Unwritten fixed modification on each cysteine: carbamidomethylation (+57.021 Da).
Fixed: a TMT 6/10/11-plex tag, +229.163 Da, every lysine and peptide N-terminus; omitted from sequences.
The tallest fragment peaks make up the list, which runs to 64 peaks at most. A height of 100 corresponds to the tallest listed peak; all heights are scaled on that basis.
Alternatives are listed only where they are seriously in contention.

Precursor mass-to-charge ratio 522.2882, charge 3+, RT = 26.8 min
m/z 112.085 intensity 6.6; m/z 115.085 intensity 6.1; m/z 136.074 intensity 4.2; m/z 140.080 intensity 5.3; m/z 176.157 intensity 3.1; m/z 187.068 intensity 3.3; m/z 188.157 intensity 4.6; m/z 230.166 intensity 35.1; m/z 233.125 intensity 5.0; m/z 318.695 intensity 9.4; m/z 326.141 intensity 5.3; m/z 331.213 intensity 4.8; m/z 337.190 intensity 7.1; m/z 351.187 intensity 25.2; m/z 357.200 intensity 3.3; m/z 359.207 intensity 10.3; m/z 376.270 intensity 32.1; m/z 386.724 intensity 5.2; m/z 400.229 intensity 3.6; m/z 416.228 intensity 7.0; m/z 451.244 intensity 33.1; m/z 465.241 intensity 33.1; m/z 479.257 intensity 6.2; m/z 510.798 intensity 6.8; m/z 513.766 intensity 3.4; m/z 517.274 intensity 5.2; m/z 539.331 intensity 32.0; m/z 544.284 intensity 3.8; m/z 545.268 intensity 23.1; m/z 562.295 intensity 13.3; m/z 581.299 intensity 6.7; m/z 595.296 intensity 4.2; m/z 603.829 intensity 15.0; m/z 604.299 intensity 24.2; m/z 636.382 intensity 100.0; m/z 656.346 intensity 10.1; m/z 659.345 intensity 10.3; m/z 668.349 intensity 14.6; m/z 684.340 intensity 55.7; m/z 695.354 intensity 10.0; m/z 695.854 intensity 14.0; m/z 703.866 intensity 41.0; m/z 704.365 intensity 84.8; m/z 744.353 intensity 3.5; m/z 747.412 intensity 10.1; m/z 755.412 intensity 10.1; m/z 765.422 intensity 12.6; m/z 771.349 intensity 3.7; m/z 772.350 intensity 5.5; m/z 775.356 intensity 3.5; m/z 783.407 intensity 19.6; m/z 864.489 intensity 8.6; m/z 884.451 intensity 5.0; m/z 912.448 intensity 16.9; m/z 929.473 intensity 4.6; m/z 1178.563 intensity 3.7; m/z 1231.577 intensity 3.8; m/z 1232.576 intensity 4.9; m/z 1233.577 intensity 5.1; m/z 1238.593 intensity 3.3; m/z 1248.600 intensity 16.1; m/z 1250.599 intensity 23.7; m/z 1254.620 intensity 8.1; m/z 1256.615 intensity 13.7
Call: EGERVEPYK - 99%
Mods: only the fixed ones; Chemical formula: C64[13C]8H115N15[15N]2O21; Calculated mass: 1563.8663 Da; Error: -15.0 ppm; Backbone bonds with an ion: 8 of 8; From protein: ATP-dependent RNA helicase A (Dhx9, O70133); Location: 269-277; Measured neutral mass: 1563.843 Da
Assignments: 376.270: y1, 539.331: y2, 636.382: y3, 318.695: y3²⁺, 765.422: y4, 864.489: y5, 510.798: y6²⁺, 603.829: y8²⁺, 359.207: b1, 416.228: b2, 545.268: b3, 351.187: b4²⁺, 929.473: b6, 465.241: b6²⁺, 513.766: b7²⁺, 595.296: b8²⁺, 747.412: y4-H2O, 684.340: b4-NH3, 783.407: b5-NH3, 912.448: b6-NH3, 331.213: a1, 517.274: a3, 187.068: GE internal, 112.085: R-NH3 immonium, 136.074: Y immonium, 230.166: tag ion

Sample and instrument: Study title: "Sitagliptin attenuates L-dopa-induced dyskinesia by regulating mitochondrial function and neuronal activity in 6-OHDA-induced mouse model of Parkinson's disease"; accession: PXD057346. Source species: Mus musculus. The sample: run type: fraction series; material: striatum; mixed conditions: vehicle + L-dopa and sitagliptin + L-dopa; fraction: fraction 01. Digestion protease: trypsin. Precursors were fragmented using HCD; instrument: Orbitrap Exploris 240.